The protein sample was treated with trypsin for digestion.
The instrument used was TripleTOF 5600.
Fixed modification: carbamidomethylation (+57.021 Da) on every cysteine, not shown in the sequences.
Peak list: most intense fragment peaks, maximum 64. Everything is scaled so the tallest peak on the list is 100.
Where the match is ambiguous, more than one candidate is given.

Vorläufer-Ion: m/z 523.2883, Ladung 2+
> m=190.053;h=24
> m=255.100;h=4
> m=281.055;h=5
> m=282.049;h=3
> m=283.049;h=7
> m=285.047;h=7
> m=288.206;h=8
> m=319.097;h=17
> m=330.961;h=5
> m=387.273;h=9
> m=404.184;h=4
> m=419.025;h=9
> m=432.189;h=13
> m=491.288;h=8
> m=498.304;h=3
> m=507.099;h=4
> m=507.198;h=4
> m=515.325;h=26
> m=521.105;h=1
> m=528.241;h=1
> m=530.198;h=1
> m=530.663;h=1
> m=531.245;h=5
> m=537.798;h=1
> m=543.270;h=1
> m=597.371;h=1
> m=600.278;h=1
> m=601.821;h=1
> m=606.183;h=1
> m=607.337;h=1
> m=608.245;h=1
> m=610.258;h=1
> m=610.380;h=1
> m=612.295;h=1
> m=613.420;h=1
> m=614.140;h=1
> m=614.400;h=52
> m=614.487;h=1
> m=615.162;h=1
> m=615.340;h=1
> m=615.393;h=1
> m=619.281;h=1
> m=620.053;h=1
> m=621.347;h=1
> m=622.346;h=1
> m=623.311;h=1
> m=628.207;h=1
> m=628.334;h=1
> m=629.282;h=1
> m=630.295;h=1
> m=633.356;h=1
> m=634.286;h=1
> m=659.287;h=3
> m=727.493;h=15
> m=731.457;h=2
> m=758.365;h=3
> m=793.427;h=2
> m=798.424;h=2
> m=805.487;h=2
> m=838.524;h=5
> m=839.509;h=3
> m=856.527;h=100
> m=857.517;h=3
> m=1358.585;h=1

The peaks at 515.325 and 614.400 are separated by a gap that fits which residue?
A difference of 99.075 is observed; it matches valine (V), residue mass 99.068.

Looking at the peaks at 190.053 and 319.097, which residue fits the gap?
The spacing comes out at 129.044. That corresponds to glutamate (E), residue mass 129.043.

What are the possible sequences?
1. (ac)-M(ox)ELVQVLR 0.99

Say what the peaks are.
y2 +LR = 288.21 | y3 +V = 387.27 | y4 +Q = 515.33 | y5 +V = 614.40 | y6 +L = 727.49 | y7 +E = 856.53 | b1 +(ac)-M(ox) = 190.05 | b2 +E = 319.10 | b4 +LV = 531.25 | b6 +QV = 758.37 | y4-17 = 498.30 | y5-17 = 597.37 | y7-18 = 838.52 | y7-17 = 839.51 | b2-64 = 255.10 | a3 = 404.18 | prec-64^2+ = 491.29

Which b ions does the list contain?
b1, b2, b4 and b6.

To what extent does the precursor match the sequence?
Calculated m/z 523.2892 implies an error of -1.6 ppm.